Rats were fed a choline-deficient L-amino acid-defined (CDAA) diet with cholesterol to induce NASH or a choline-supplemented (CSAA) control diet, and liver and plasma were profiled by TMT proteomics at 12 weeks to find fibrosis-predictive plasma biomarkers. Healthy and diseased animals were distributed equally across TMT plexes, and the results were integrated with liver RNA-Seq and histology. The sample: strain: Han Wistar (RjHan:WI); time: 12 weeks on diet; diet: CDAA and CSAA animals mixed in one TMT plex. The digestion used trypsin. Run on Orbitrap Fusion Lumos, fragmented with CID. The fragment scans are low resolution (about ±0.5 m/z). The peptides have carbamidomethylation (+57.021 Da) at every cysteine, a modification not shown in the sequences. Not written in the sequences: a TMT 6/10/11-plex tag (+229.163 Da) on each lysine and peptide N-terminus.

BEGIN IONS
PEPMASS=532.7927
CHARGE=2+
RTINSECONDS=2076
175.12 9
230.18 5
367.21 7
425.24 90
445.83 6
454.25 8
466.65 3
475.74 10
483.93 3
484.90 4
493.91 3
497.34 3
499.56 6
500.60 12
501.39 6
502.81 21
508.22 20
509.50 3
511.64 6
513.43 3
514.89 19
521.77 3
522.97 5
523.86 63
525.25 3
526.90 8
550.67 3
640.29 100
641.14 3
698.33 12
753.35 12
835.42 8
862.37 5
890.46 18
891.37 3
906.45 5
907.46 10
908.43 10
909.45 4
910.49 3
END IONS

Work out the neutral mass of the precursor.
1063.571 Da, which is the difference m/z − 1.00728 multiplied by 2.

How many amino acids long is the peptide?
Residues: 7.

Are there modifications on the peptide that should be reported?
No reportable modification.

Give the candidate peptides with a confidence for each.
#1 HSADLHR [secure, 98%]

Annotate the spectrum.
{"640.29": "b4", "425.24": "y3", "523.86": "precursor-H2O++", "508.22": "b3-NH3", "890.46": "b6", "698.33": "y6", "753.35": "b5", "175.12": "y1", "454.25": "b2", "367.21": "b1", "862.37": "a6", "497.34": "a3", "525.25": "b3", "641.14": "b4 isotope", "891.37": "b6 isotope"}

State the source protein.
Oxidoreductase NAD-binding domain-containing protein 1 (Oxnad1, A6KFX2), residues 212 to 218.

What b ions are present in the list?
b1, b2, b3, b4, b5 and b6.